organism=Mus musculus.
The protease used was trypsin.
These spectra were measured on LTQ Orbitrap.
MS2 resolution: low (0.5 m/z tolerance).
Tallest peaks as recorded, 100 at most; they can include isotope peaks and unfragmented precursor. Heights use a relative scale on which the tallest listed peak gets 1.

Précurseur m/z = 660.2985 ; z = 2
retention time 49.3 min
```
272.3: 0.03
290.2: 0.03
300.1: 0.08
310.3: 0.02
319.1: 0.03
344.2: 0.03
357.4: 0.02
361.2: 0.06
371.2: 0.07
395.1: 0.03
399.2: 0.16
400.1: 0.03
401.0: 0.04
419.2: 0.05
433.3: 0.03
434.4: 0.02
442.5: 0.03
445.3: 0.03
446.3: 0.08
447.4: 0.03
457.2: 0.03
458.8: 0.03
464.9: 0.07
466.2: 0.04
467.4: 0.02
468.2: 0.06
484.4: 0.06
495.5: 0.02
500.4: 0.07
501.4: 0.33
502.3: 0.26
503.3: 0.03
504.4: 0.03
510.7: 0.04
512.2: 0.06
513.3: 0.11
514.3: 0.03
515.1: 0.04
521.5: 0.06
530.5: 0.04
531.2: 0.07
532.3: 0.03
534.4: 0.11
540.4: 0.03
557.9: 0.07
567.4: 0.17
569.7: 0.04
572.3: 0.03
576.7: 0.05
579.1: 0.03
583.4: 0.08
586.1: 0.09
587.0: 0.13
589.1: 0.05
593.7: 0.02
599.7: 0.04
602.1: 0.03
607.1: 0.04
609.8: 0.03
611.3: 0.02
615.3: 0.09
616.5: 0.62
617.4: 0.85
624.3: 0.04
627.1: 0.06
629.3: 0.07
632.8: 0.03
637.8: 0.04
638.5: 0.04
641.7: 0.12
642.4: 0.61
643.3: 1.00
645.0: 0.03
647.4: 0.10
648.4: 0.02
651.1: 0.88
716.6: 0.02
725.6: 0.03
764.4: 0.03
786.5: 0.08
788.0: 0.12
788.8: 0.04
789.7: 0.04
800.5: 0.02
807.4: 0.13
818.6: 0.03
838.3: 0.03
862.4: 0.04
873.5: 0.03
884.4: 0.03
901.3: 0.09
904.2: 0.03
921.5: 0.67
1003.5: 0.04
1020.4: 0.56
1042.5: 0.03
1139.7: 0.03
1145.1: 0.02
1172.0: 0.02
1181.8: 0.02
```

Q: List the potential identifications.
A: DAIVNC(cam)LDEDR (99%)

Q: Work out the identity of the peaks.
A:
651.1,precursor-H2O^2
921.5,y7
1020.4,y8
567.4,y9^2
399.2,b4
807.4,y6
513.3,b5
534.4,y4
647.4,y5
901.3,b8
300.1,b3
786.5,b7
371.2,a4
629.3,y5-H2O
419.2,y3
1003.5,y8-NH3
290.2,y2
884.4,b8-NH3
400.1,b4 isotope
514.3,b5 isotope
648.4,y5 isotope

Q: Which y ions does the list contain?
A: y2, y3, y4, y5, y6, y7, y8 and y9.

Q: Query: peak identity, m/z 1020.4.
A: m/z 1020.4 is due to y8, that is, the last 8 residues (VNCLDEDR), charge 1+.

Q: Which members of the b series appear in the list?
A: b3, b4, b5, b7 and b8.

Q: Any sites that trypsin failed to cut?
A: No missed cleavages.